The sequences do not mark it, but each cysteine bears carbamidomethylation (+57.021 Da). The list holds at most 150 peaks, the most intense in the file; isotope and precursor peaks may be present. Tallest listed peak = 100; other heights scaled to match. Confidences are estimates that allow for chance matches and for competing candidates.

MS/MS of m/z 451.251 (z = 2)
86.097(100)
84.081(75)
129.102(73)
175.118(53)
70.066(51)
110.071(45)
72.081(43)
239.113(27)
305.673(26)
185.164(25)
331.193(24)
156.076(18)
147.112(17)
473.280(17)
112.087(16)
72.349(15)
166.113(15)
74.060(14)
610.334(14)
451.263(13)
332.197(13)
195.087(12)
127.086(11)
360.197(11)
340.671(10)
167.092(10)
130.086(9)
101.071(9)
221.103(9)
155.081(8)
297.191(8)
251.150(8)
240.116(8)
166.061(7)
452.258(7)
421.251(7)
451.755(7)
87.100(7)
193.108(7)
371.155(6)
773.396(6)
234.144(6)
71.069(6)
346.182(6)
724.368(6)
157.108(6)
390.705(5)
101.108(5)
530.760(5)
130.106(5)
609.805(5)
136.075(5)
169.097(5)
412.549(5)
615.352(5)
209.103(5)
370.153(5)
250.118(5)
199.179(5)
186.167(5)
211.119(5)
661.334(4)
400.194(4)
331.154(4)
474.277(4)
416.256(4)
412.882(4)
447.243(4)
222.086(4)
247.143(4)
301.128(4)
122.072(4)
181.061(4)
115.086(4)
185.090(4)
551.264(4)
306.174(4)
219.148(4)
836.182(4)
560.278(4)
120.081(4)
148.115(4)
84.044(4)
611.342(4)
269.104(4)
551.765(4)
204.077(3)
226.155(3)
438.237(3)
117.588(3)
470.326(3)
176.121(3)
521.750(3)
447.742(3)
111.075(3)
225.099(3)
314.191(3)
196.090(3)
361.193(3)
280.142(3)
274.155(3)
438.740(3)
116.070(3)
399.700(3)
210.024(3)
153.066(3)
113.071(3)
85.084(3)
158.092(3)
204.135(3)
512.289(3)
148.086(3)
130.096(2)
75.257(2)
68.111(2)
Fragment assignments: y1 +R at 175.12 | y3 +AN at 360.20 | y4 +L at 473.28 | y5 +H at 610.33 | y5++ at 305.67 | y6 +Y at 773.40 | y1-H2O at 157.11 | y1-NH3 at 158.09 | b2-H2O at 274.16 | a1 at 101.11 | immonium K-NH3 at 84.08 | immonium L/I at 86.10 | immonium H at 110.07 | immonium R-NH3 at 112.09 | immonium Y at 136.08 | immonium K-NH3 13C at 85.08 | immonium L/I 13C at 87.10 | immonium H 13C at 111.08 | y1 13C at 176.12 | y5++ 13C at 306.17 | y5 13C at 611.34
Leading candidate: KYHLANR - 99%
PTMs: none
Calculated mass: 900.4930 Da
Backbone bonds with an ion: 5 of 6
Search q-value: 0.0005
Protein's organism: Nitrospira moscoviensis
Neutral mass: 900.487 Da
Order not fixed by the main ion series: A5-N6

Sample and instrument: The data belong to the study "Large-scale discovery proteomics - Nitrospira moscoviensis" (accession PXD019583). The sample under study is from Nitrospira moscoviensis. Sample details: run type: fraction series; strain: M-1; genome: NZ_CP011801.1; material: cells; medium: NOB mineral salts medium with nitrite; setting: membrane bioreactor, steady state; extract: soluble protein fraction, high pH reversed-phase fractionated; fraction: high pH fraction 3. The proteins were cleaved with trypsin. The mass spectrometer used for acquisition was Q Exactive.